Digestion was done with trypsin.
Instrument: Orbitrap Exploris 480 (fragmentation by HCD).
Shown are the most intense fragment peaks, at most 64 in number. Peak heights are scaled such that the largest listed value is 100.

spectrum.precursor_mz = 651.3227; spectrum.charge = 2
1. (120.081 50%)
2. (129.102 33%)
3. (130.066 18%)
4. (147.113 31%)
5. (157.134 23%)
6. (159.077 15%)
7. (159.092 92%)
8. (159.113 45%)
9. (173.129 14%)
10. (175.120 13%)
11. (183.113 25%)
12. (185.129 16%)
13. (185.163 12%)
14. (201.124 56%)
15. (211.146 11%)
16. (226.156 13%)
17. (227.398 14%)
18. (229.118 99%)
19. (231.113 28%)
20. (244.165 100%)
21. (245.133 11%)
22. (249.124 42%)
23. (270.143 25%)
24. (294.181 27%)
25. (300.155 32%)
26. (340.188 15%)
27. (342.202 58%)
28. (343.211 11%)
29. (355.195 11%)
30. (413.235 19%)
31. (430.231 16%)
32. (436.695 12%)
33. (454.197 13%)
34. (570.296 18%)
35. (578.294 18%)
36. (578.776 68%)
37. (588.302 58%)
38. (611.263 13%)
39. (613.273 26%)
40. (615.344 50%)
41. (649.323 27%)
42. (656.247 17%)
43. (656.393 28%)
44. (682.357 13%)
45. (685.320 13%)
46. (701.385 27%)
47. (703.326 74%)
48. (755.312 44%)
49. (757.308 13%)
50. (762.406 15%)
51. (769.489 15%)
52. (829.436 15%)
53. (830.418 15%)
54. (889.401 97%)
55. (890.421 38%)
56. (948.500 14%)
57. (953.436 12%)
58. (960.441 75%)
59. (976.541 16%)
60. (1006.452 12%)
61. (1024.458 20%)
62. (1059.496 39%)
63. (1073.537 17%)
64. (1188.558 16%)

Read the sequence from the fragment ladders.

The 2+ precursor ion, m/z 651.3227, has neutral mass 1300.631 Da.

y ions, from the C-terminus, starting at water plus a proton (19.018):
y1 147.113: +128.095 = K
y2 244.165: +97.052 = P
y? 430.231: +186.066 = a gap (could be W, or A + D, or E + G, in either order)
y? 588.302: +158.071 = a gap (could be A + S, or G + T, in either order)
y? 703.326: +115.024 = D
y? 889.401: +186.075 = W
y? 960.441: +71.040 = A
y? 1073.537: +113.096 = L/I
y? 1188.558: +115.021 = D
How far from the last y ion to MH+? 113.08 = L/I

b series, read from the N-terminus, beginning at a proton (1.007):
b2 229.118: +228.111 = a gap (could be D + L/I, or E + V, or M + P, in either order)
b3 342.202: +113.084 = L/I
b4 413.235: +71.033 = A

What the steps support is LDLAWD<gap 158.071><gap 186.066>PK; they leave the rest open. Leu and Ile weigh the same, so both are written L.

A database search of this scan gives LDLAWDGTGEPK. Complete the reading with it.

- GT: calculated 158.069, observed 158.071
- GE: calculated 186.064, observed 186.066
Whole peptide: calculated 1300.630 Da, measured 1300.631.

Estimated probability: 99%
Peak labels: 147.113 is y1 | 244.165 is y2 | 430.231 is y4 | 588.302 is y6 | 703.326 is y7 | 889.401 is y8 | 960.441 is y9 | 1073.537 is y10 | 1188.558 is y11 | 229.118 is b2 | 342.202 is b3 | 413.235 is b4 | 129.102 is y1-H2O | 226.156 is y2-H2O | 355.195 is y3-H2O | 570.296 is y6-H2O | 685.320 is y7-H2O | 436.695 is y8-NH3++ | 201.124 is a2 | 157.134 is int LA-CO | 159.077 is int GT | 185.129 is int LA | 300.155 is int DLA | 159.092 is imm(W)